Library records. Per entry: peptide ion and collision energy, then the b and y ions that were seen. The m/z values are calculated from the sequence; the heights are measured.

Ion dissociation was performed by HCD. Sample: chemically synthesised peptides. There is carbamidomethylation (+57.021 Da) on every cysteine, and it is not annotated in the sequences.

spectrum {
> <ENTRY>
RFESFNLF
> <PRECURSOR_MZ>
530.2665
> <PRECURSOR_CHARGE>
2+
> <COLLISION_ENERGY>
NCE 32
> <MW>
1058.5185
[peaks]
	166.09 : 38.0 y1
	279.17 : 10.0 y2
	304.18 : 2.0 b2
	433.22 : 9.0 b3
	447.73 : 3.0 b7++
	520.25 : 28.0 b4
	667.32 : 25.0 b5
	781.36 : 100.0 b6
	894.45 : 17.0 b7
}

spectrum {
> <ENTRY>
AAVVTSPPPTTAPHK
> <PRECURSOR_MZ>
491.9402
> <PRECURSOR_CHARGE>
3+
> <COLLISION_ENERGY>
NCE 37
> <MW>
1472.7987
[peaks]
	143.08 : 40.0 b2
	147.11 : 11.0 y1
	242.15 : 56.0 b3
	284.17 : 14.0 y2
	341.22 : 7.0 b4
	376.21 : 22.0 y7++
	381.22 : 62.0 y3
	424.73 : 100.0 y8++
	442.27 : 2.0 b5
	452.26 : 11.0 y4
	473.26 : 80.0 y9++
	516.78 : 2.0 y10++
	529.30 : 3.0 b6
	553.31 : 14.0 y5
	654.36 : 15.0 y6
	751.41 : 73.0 y7
	848.46 : 70.0 y8
	945.52 : 21.0 y9
	1032.55 : 5.0 y10
	1133.59 : 2.0 y11
}

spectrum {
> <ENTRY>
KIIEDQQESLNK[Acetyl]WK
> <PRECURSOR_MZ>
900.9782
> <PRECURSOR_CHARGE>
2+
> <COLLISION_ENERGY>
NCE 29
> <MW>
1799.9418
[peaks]
	147.11 : 35.1 y1
	242.19 : 29.8 b2
	333.19 : 100.0 y2
	355.27 : 52.7 b3
	484.31 : 24.6 b4
	503.30 : 50.9 y3
	599.34 : 50.9 b5
	617.34 : 68.4 y4
	727.40 : 15.8 b6
	730.42 : 22.8 y5
	734.89 : 33.3 b12++
	780.39 : 12.3 y12++
	817.46 : 82.5 y6
	827.93 : 5.3 b13++
	836.93 : 3.5 y13++
	855.46 : 21.1 b7
	946.50 : 56.2 y7
	984.50 : 22.8 b8
	1071.53 : 12.3 b9
	1074.56 : 40.4 y8
	1184.62 : 28.1 b10
	1202.62 : 47.4 y9
	1298.66 : 22.8 b11
	1317.64 : 80.7 y10
	1446.69 : 61.4 y11
	1468.76 : 29.8 b12
	1559.77 : 66.7 y12
	1654.84 : 5.3 b13
	1672.85 : 10.5 y13
}

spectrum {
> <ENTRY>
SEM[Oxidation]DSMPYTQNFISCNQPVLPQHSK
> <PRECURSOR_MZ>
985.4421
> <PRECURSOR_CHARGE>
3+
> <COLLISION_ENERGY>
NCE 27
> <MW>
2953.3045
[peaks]
	217.08 : 5.9 b2
	234.14 : 2.4 y2
	364.12 : 5.9 b3
	371.20 : 3.5 y3
	453.26 : 3.5 y8++
	479.14 : 8.2 b4
	566.18 : 11.8 b5
	596.32 : 42.4 y5
	697.22 : 8.2 b6
	697.85 : 4.7 y12++
	709.40 : 11.8 y6
	754.39 : 2.4 y13++
	827.92 : 4.7 y14++
	884.94 : 3.5 y15++
	905.52 : 22.4 y8
	948.97 : 4.7 y16++
	999.50 : 7.1 y17++
	1081.03 : 3.5 y18++
	1129.55 : 100.0 y19++
	1147.62 : 3.5 y10
	1195.08 : 14.1 y20++
	1238.59 : 8.2 y21++
	1296.10 : 7.1 y22++
	1307.65 : 2.4 y11
	1369.62 : 4.7 y23++
	1394.68 : 10.6 y12
	1507.77 : 2.4 y13
}

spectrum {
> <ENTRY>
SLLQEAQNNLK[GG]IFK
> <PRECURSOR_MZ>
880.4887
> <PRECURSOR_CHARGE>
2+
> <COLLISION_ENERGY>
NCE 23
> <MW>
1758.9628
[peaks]
	147.11 : 20.0 y1
	201.12 : 26.0 b2
	294.18 : 63.0 y2
	314.21 : 23.0 b3
	407.27 : 51.0 y3
	442.27 : 19.0 b4
	571.31 : 38.0 b5
	642.35 : 27.0 b6
	649.40 : 29.0 y4
	659.86 : 7.0 y10++
	677.36 : 6.0 b11++
	723.89 : 65.0 y11++
	733.90 : 6.0 b12++
	762.49 : 14.0 y5
	770.40 : 23.0 b7
	780.43 : 100.0 y12++
	807.44 : 8.0 b13++
	836.97 : 5.0 y13++
	876.53 : 22.0 y6
	884.45 : 10.0 b8
	990.57 : 55.0 y7
	998.49 : 9.0 b9
	1111.57 : 21.0 b10
	1118.63 : 57.0 y8
	1189.67 : 80.0 y9
	1318.71 : 62.0 y10
	1353.71 : 31.0 b11
	1446.77 : 18.0 y11
	1466.80 : 27.0 b12
	1613.86 : 11.0 b13
}

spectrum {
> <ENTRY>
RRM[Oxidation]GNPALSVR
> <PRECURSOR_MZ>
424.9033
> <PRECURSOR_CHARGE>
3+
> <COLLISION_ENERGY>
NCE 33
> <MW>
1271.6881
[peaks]
	157.11 : 12.3 b2++
	175.12 : 77.8 y1
	237.66 : 2.5 y4++
	259.14 : 1.2 b4++
	274.19 : 6.2 y2
	313.21 : 1.2 b2
	316.16 : 11.1 b5++
	321.70 : 30.9 y6++
	361.22 : 44.4 y3
	364.68 : 1.2 b6++
	400.20 : 11.1 b7++
	456.75 : 12.3 b8++
	460.24 : 3.7 b3
	474.30 : 100.0 y4
	500.26 : 29.6 b9++
	517.27 : 3.7 b4
	545.34 : 49.4 y5
	549.80 : 3.7 b10++
	558.80 : 2.5 y10++
	642.39 : 58.0 y6
	756.44 : 4.9 y7
	813.46 : 16.1 y8
}

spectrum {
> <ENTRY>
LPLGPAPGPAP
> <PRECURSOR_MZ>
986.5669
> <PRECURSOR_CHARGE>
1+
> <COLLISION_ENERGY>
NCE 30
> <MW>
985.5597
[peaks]
	187.11 : 7.0 y2
	211.14 : 10.0 b2
	284.16 : 39.0 y3
	438.23 : 10.0 y5
	478.30 : 6.0 b5
	509.27 : 12.0 y6
	606.32 : 100.0 y7
	663.35 : 75.0 y8
	703.41 : 10.0 b8
	776.43 : 9.0 y9
	800.47 : 5.0 b9
	873.48 : 43.0 y10
}

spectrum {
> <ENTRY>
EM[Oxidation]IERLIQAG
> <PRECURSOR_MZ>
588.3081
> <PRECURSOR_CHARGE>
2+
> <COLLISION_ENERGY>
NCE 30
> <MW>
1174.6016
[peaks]
	147.08 : 67.7 y2
	275.14 : 39.8 y3
	277.09 : 47.3 b2
	388.22 : 11.8 y4
	390.17 : 11.8 b3
	394.70 : 34.4 b6++
	451.24 : 24.7 b7++
	515.27 : 43.0 b8++
	657.40 : 16.1 y6
	675.31 : 16.1 b5
	786.45 : 52.7 y7
	788.40 : 51.6 b6
	899.53 : 92.5 y8
	901.48 : 100.0 b7
	1029.54 : 37.6 b8
}

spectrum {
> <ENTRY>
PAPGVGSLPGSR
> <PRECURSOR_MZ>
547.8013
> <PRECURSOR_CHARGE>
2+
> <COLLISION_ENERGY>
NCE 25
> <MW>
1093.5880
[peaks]
	169.10 : 6.0 b2
	416.23 : 4.0 y4
	422.24 : 3.0 b5
	463.76 : 100.0 y10++
	499.27 : 6.0 y11++
	616.34 : 2.0 y6
	673.36 : 9.0 y7
	772.43 : 2.0 y8
	829.45 : 3.0 y9
	926.51 : 11.0 y10
}

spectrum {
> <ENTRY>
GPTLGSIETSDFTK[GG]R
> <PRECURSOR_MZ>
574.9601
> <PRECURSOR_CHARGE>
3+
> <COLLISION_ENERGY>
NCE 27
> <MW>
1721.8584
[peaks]
	155.08 : 38.0 b2
	175.12 : 21.0 y1
	256.13 : 67.0 b3
	259.66 : 5.0 y3++
	333.19 : 27.0 y4++
	369.21 : 16.0 b4
	390.70 : 11.0 y5++
	417.26 : 28.0 y2
	426.23 : 4.0 b5
	434.22 : 19.0 y6++
	484.74 : 22.0 y7++
	513.27 : 10.0 b6
	518.30 : 85.0 y3
	549.26 : 15.0 y8++
	605.81 : 18.0 y9++
	626.35 : 11.0 b7
	649.32 : 22.0 y10++
	665.37 : 77.0 y4
	677.83 : 100.0 y11++
	734.38 : 45.0 y12++
	755.39 : 15.0 b8
	780.40 : 77.0 y5
	784.90 : 39.0 y13++
	833.43 : 2.0 y14++
	856.44 : 4.0 b9
	867.43 : 79.0 y6
	968.48 : 69.0 y7
	1058.50 : 11.0 b11
	1097.52 : 42.0 y8
	1210.61 : 5.0 y9
	1297.64 : 2.0 y10
	1354.66 : 5.0 y11
}

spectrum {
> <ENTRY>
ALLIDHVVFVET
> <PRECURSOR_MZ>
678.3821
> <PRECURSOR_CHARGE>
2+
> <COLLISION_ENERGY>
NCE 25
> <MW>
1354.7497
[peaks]
	120.07 : 31.4 y1
	185.13 : 91.4 b2
	249.11 : 74.3 y2
	298.21 : 44.3 b3
	348.18 : 17.1 y3
	411.30 : 2.9 b4
	431.26 : 4.3 b8++
	495.24 : 22.9 y4
	504.80 : 30.0 b9++
	526.32 : 4.3 b5
	554.33 : 27.1 b10++
	663.38 : 7.1 b6
	762.45 : 27.1 b7
	861.52 : 77.1 b8
	1008.59 : 91.4 b9
	1107.66 : 100.0 b10
	1236.70 : 15.7 b11
}

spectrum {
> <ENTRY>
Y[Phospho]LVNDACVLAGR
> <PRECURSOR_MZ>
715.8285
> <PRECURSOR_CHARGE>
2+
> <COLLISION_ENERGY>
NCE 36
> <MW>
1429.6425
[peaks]
	175.12 : 16.0 y1
	232.14 : 16.0 y2
	303.18 : 26.0 y3
	357.12 : 38.0 b2
	416.26 : 27.0 y4
	456.19 : 43.0 b3
	515.33 : 13.0 y5
	570.23 : 1.0 b4
	675.36 : 30.0 y6
	746.40 : 52.0 y7
	861.42 : 35.0 y8
	975.47 : 100.0 y9
	1074.54 : 33.0 y10
}